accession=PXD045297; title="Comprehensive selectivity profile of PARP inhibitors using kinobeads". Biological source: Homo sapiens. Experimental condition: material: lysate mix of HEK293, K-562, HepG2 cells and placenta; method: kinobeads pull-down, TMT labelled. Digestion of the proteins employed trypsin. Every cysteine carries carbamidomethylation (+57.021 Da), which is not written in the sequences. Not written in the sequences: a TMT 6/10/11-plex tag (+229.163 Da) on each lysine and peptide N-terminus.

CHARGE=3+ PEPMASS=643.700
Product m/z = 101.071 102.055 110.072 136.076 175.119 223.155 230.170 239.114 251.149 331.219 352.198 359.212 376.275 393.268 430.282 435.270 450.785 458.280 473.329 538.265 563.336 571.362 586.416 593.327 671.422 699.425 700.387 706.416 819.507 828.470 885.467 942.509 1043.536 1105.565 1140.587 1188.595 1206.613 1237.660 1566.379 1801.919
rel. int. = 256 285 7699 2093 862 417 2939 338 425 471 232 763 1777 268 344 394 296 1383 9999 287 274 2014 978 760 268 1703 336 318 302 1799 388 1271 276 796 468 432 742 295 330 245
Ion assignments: 101.071 is imm(Q), 102.055 is imm(E), 110.072 is imm(H), 136.076 is imm(Y), 223.155 is internal HL-CO, 230.170 is whole tag, 239.114 is internal TH, 251.149 is internal HL, 331.219 is a1, 352.198 is internal THL, 359.212 is b1, 376.275 is y1, 430.282 is a2, 458.280 is b2, 473.329 is y2, 571.362 is b3, 586.416 is y3, 699.425 is b4, 828.470 is b5, 942.509 is b6, 1105.565 is b7, 1188.595 is b8-H2O, 1206.613 is b8
Best hit: EVLQENYTHLPK (99%)
Monoisotopic mass: 1928.0773 Da
Explained intensity: 86%
Bond coverage: 11 of 11
Stretches of unproven order: none